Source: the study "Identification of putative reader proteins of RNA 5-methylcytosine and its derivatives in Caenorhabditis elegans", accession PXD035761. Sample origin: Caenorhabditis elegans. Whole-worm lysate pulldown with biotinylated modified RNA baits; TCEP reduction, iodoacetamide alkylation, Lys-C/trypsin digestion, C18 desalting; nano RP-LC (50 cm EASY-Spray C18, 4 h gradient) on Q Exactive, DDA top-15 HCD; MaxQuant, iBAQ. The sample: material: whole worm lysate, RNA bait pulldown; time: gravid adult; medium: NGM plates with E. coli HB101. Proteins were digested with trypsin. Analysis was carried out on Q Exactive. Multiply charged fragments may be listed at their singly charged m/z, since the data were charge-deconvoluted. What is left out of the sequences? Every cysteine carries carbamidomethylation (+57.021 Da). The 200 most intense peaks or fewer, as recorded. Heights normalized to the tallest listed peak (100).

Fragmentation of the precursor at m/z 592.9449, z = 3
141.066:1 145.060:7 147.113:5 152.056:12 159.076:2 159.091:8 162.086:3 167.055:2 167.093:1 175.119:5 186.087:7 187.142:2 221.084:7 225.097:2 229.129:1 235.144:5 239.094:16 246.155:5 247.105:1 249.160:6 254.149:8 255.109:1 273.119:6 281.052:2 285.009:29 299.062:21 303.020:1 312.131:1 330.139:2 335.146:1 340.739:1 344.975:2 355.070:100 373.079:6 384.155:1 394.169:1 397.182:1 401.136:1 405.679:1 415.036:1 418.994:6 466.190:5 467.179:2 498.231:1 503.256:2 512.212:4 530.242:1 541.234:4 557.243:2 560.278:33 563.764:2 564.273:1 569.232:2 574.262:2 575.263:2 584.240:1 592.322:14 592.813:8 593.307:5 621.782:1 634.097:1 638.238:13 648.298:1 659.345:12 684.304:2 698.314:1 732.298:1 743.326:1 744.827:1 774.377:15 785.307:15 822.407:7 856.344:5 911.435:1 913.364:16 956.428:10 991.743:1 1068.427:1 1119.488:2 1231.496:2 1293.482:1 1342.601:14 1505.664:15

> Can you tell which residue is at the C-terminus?
Lysine (K).

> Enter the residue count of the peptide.
A total of 15 residues.

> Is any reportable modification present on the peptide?
Nope.

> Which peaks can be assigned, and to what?
y1 +K 147.113; y6 774.377; y7 +H 911.435; y9 2+ +SQ 563.764; y11 +TD 1342.601; y12 +Y 1505.664; b2 +GT 159.076; y12-NH3 2+ 744.827; b2-H2O 141.066; b3-H2O 254.149; immonium W 159.091

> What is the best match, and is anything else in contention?
GTIYTDSQHPESWQK (firm, 99%)

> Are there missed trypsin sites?
Zero.

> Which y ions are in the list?
y1, y6, y7, y9, y11 and y12.

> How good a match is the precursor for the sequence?
The calculated m/z equals 592.9444; accordingly, the error equals +0.8 ppm.

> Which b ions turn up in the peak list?
b2.